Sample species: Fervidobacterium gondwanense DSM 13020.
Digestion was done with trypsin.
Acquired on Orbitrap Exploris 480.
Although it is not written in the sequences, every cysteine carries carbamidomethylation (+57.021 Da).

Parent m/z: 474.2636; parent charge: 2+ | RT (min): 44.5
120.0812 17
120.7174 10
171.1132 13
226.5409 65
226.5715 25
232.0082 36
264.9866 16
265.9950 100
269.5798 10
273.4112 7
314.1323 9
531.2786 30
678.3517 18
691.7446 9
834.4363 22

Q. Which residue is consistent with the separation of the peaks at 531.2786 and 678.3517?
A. Peak-to-peak difference 147.0731; matches phenylalanine (F), residue mass 147.0684.

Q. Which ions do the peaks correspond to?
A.
Imm-F 120.0812
b2+ 171.1132
internal PSE 314.1323
y5+ 531.2786
y6+ 678.3517
y8+ 834.4363

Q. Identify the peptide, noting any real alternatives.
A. LGVFPSEAK
Confidence: firm